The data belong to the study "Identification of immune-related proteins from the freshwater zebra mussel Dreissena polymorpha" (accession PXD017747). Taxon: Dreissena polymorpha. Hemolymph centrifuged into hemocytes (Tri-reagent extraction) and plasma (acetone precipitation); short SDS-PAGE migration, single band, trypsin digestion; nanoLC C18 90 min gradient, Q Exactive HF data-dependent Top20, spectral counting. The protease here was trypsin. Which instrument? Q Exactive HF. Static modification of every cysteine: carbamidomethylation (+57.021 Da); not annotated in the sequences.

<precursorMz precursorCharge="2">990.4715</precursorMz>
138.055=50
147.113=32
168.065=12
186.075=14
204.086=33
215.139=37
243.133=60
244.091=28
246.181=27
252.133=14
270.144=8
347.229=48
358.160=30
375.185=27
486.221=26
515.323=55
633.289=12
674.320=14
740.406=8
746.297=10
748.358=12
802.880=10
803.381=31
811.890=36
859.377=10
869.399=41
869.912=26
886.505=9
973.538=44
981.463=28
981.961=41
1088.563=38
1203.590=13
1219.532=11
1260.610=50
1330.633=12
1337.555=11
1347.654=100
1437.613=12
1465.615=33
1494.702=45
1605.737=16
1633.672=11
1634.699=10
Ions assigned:
ion	m/z
y1	147.113
y2	246.181
y3	347.229
y5	515.323
y8	886.505
y9	973.538
y10	1088.563
y11	1203.590
y12	1260.610
y13	1347.654
y13^2+	674.320
y14	1494.702
y15^2+	811.890
y16^2+	869.399
b2	243.133
b3	358.160
b4	486.221
b5	633.289
b12	1337.555
b13	1465.615
y13-NH3	1330.633
y15-NH3	1605.737
y15-H2O^2+	802.880
y15-NH3^2+	803.381
b16-NH3^2+	859.377
a2	215.139
a13	1437.613
p-H2O^2+	981.463
p-NH3^2+	981.961
internal-DQ	244.091
internal-PAT-H2O	252.133
internal-PAT	270.144
ID: LEDQFSGDDSSRQPATVK
Certainty: very high, 99%
Mods: none; Molecular formula: C82H130N24O33; Calculated monoisotopic mass: 1978.9232 Da; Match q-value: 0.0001; Source protein: NTR domain-containing protein (DPMN_153652, A0A9D4FQB4); Protein positions: 568-585; Organism: Dreissena polymorpha; Precursor neutral mass: 1978.928 Da; Order not shown by the fragments: L1-E2, S11-R12, P14-A15